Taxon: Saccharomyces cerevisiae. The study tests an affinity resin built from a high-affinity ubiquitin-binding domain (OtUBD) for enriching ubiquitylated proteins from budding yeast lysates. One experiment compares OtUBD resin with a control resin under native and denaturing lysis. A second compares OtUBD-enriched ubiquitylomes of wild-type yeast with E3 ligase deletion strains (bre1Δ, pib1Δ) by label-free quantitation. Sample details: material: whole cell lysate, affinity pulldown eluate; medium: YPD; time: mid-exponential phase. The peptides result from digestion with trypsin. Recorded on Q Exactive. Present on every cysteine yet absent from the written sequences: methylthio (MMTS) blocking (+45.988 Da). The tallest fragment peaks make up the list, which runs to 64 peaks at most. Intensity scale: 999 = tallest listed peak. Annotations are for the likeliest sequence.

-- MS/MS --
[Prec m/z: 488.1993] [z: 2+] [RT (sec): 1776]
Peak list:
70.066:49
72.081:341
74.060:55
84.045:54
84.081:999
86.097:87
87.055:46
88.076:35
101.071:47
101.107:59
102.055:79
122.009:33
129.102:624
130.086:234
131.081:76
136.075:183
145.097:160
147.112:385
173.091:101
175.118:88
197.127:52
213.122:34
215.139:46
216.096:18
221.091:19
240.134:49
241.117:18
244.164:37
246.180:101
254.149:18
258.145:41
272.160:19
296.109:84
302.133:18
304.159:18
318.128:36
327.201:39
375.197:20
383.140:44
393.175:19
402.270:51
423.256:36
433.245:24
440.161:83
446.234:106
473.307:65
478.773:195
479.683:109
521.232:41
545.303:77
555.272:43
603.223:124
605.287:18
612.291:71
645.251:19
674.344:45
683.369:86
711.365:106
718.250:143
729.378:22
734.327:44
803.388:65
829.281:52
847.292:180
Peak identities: [(147.11, "y1 +K"), (296.11, "y2 +C"), (383.14, "y3 +S"), (440.16, "y4 +G"), (603.22, "y5 +Y"), (718.25, "y6 +D"), (847.29, "y7 +E"), (258.15, "b2 +KE"), (829.28, "b7"), (129.10, "y1-H2O"), (130.09, "y1-NH3"), (240.13, "b2-H2O"), (241.12, "b2-NH3"), (101.11, "a1"), (479.68, "prec-NH3 2+"), (84.05, "imm. E-H2O"), (84.08, "imm. K-NH3"), (102.06, "imm. E"), (136.08, "imm. Y")]
Ranked matches:
* KEDYGSCK - 0.99
Formula: C39H62N10O15S2
Mass error: +0.3 ppm
Backbone bonds with an ion: 7 of 7
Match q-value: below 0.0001
Taxon: Saccharomyces cerevisiae
Neutral mass: 974.384 Da
Residues the ladder does not order: none